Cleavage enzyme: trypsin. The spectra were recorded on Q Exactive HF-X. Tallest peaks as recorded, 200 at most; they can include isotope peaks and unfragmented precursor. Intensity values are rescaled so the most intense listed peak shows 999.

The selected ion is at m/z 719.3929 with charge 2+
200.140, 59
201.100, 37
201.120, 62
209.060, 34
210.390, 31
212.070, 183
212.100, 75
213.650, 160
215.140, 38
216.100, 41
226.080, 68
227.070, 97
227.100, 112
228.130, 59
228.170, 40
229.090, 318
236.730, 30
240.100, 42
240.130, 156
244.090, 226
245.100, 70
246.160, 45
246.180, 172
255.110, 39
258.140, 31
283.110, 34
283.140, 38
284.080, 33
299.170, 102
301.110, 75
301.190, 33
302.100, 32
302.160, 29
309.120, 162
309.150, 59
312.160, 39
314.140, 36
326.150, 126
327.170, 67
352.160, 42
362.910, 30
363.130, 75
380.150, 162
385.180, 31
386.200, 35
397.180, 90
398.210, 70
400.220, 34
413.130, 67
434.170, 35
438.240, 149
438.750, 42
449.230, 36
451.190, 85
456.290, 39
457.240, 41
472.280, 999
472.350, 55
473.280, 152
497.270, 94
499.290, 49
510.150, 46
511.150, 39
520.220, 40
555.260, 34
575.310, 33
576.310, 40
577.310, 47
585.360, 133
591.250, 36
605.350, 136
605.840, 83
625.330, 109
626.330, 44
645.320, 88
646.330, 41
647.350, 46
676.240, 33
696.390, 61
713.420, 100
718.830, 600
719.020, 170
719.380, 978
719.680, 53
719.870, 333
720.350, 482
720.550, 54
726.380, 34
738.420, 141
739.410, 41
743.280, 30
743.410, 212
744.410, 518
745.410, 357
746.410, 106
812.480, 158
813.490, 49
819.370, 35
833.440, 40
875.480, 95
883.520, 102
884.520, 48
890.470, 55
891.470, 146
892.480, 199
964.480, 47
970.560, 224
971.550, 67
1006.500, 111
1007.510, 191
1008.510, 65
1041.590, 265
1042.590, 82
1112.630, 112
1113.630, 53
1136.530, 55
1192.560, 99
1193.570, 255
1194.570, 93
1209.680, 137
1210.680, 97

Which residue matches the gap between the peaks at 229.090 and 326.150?
The interval measures 97.060 and matches proline (P), residue mass 97.053.

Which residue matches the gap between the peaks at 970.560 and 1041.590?
The match is alanine (A): gap 71.030, residue mass 71.037.

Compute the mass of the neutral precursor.
1436.771 Da. Working: subtract the proton mass 1.00728 from the m/z, then multiply by 2.

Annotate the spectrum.
246.180 -> y2 +VK, 472.280 -> y4 +PE, 585.360 -> y5 +I, 713.420 -> y6 +Q, 812.480 -> y7 +V, 883.520 -> y8 +A, 970.560 -> y9 +S, 1041.590 -> y10 +A, 1112.630 -> y11 +A, 1209.680 -> y12 +P, 605.350 -> y12^2+, 229.090 -> b2 +NN, 326.150 -> b3 +P, 397.180 -> b4 +A, 555.260 -> b6 +AS, 228.170 -> y2-H2O, 696.390 -> y6-NH3, 212.070 -> b2-NH3, 309.120 -> b3-NH3, 380.150 -> b4-NH3, 451.190 -> b5-NH3, 201.100 -> a2, 283.140 -> int. NPA, 299.170 -> int. AVQ, 386.200 -> int. SAVQ, 497.270 -> int. PAASAV, 473.280 -> y4 isotope, 813.490 -> y7 isotope, 884.520 -> y8 isotope, 1042.590 -> y10 isotope, 1113.630 -> y11 isotope, 1210.680 -> y12 isotope

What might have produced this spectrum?
NNPAASAVQIPEVK
Chance of being right: 90%
Close rivals: none found

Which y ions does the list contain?
y2, y4, y5, y6, y7, y8, y9, y10, y11 and y12.

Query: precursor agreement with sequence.
Compared with the calculated m/z (719.3884), the error amounts to +6.2 ppm.